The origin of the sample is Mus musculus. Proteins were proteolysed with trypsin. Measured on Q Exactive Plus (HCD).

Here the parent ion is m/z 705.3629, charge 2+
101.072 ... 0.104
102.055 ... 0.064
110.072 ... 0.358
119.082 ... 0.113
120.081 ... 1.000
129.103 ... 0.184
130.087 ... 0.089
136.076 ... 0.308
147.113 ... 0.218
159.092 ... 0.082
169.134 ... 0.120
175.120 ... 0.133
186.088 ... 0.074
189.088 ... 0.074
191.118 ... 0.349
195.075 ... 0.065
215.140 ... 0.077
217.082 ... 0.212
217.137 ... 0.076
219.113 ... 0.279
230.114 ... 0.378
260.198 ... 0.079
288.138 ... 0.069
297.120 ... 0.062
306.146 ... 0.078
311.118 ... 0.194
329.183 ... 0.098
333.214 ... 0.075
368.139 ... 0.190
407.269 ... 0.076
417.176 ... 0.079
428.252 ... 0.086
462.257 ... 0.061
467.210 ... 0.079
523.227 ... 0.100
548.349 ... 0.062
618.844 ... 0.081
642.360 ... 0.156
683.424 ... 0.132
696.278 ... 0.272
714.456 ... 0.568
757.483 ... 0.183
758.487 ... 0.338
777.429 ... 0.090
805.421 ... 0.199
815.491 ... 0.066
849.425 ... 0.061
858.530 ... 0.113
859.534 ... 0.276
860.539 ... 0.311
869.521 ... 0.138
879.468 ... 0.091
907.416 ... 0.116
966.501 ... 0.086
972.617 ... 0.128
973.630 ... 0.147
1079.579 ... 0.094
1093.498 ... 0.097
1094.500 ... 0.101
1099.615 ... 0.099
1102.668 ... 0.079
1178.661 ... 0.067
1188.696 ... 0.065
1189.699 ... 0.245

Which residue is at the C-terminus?
Lysine [K].

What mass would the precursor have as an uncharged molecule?
1408.711 Da, i.e. (m/z − 1.00728) × 2.

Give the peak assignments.
y1+ (147.113), y2+ (260.198), y3+ (407.269), y6+ (714.456), y10+ (1099.615), y11++ (618.844), b2+ (311.118), b3+ (368.139), b4+ (467.210), b6+ (696.278), y1-H2O+ (129.103), y1-NH3+ (130.087), imm(H) (110.072), imm(F) (120.081)

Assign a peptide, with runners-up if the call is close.
(+42.01)-MHGVNDPPLFIK
Match confidence: highly likely
Next best: none found

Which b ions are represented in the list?
b2, b3, b4 and b6.

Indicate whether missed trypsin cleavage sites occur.
The peptide contains none.

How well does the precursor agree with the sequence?
Calculated m/z 705.3659 implies an error of -4.3 ppm.

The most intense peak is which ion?
The ion imm(F) gives the peak at m/z 120.081; it corresponds to the immonium ion of phenylalanine.